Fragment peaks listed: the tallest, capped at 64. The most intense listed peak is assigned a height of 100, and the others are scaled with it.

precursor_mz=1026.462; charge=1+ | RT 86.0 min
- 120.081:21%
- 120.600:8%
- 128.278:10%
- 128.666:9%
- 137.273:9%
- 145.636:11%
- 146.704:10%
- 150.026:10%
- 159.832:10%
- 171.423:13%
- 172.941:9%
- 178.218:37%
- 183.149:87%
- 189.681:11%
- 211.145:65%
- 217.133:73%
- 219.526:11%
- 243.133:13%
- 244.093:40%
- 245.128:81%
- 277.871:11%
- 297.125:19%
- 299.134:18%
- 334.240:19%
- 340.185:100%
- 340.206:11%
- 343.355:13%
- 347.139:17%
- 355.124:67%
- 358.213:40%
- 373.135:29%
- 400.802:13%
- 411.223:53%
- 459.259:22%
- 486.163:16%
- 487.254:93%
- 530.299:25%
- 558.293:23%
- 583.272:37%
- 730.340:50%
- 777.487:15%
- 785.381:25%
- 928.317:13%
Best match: FPIEAGDMF
Estimated confidence: 99%
Other possibilities: n/a
Mods: none; Molecular formula: C48H67N9O14S; Calculated monoisotopic mass: 1025.4528 Da; Intensity explained: 56%; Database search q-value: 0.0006; Taxon: Homo sapiens; Precursor neutral mass: 1025.455 Da; Order not fixed by the main ion series: F1-P2, G6-D7, M8-F9
Annotated peaks:
- 120.081:21% "Imm-F"
- 120.600:8% "n/a"
- 128.278:10% "n/a"
- 128.666:9% "n/a"
- 137.273:9% "n/a"
- 145.636:11% "n/a"
- 146.704:10% "n/a"
- 150.026:10% "n/a"
- 159.832:10% "n/a"
- 171.423:13% "n/a"
- 172.941:9% "n/a"
- 178.218:37% "n/a"
- 183.149:87% "n/a"
- 189.681:11% "n/a"
- 211.145:65% "n/a"
- 217.133:73% "a2"
- 219.526:11% "n/a"
- 243.133:13% "n/a"
- 244.093:40% "AGD internal"
- 245.128:81% "b2"
- 277.871:11% "n/a"
- 297.125:19% "y2"
- 299.134:18% "n/a"
- 334.240:19% "n/a"
- 340.185:100% "PIE internal"
- 340.206:11% "n/a"
- 343.355:13% "n/a"
- 347.139:17% "n/a"
- 355.124:67% "n/a"
- 358.213:40% "b3"
- 373.135:29% "EAGD internal"
- 400.802:13% "n/a"
- 411.223:53% "PIEA internal"
- 459.259:22% "a4"
- 486.163:16% "n/a"
- 487.254:93% "b4"
- 530.299:25% "a5"
- 558.293:23% "b5"
- 583.272:37% "PIEAGD internal"
- 730.340:50% "b7"
- 777.487:15% "n/a"
- 785.381:25% "n/a"
- 928.317:13% "n/a"

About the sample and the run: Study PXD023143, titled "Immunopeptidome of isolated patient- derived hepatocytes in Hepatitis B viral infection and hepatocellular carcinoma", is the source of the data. Source organism: Homo sapiens. Measurement was carried out with no protease digestion. Acquisition details: instrument Orbitrap Fusion Lumos, fragmentation HCD.